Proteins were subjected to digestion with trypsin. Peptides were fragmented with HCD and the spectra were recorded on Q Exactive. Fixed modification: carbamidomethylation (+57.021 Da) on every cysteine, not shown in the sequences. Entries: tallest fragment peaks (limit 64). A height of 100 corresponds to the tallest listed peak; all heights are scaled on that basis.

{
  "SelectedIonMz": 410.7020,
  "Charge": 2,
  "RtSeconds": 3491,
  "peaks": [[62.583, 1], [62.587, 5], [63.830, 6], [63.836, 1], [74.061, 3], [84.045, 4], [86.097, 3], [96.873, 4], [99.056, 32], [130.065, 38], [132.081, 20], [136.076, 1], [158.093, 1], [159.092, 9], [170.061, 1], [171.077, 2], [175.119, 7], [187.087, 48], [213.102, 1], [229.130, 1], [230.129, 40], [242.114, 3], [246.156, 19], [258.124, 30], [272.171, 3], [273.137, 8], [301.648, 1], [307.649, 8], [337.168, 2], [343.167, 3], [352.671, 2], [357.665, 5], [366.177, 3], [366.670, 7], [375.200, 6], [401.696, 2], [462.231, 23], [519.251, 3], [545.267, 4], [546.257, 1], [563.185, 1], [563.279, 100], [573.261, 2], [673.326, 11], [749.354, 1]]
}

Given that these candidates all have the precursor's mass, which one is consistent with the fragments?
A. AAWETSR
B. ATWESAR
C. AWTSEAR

Best fit: C
Ion matches (b and y): 2 for A, 4 for B and 7 for C.

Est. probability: 99%
Assignments: {"74.061": "imm. T", "84.045": "imm. E-H2O", "158.093": "y1-NH3", "159.092": "imm. W", "175.119": "y1", "229.130": "y2-NH3", "230.129": "a2", "246.156": "y2", "258.124": "b2", "273.137": "y5-H2O^2+", "366.177": "y6-H2O^2+", "366.670": "y6-NH3^2+", "375.200": "y3", "401.696": "p-H2O^2+", "462.231": "y4", "545.267": "y5-H2O", "546.257": "y5-NH3", "563.279": "y5", "749.354": "y6"}